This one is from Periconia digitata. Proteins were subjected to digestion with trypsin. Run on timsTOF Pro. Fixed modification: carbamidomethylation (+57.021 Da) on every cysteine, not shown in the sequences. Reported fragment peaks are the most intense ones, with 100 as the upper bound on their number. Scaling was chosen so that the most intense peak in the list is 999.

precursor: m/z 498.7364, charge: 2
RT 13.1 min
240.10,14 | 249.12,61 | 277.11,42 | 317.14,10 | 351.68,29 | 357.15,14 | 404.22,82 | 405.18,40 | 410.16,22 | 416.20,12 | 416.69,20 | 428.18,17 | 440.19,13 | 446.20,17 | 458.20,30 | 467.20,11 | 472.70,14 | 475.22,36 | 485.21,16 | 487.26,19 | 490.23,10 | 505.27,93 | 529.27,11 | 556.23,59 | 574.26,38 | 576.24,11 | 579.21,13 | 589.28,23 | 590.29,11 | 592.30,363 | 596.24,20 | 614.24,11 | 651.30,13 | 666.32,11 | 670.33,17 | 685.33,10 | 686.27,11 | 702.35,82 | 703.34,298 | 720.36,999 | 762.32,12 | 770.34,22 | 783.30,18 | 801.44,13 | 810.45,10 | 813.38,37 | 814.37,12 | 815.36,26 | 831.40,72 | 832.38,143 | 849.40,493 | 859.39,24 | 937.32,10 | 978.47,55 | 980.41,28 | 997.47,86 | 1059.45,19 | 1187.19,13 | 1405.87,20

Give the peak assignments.
404.22  y3 +WAK
505.27  y4 +T
592.30  y5 +S
720.36  y6 +Q
849.40  y7 +E
277.11  b2 +FE
405.18  b3 +Q
487.26  y4-18
702.35  y6-18
703.34  y6-17
351.68  y6-18^2
831.40  y7-18
832.38  y7-17
416.20  y7-18^2
416.69  y7-17^2
249.12  a2
490.23  parent-17^2
317.14  QST internal
446.20  STWA internal

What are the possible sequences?
  FEQSTWAK, firm

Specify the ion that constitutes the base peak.
You are looking at y6 at m/z 720.36, which corresponds to the last 6 residues (QSTWAK), charge 1+.

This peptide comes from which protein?
Large ribosomal subunit protein eL14 domain-containing protein (PDIGIT_LOCUS1400, A0A9W4XH57), residues 96 to 103.

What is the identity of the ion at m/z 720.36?
m/z 720.36 is y6: the last 6 residues (QSTWAK), charge 1+.

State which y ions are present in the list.
y3, y4, y5, y6 and y7.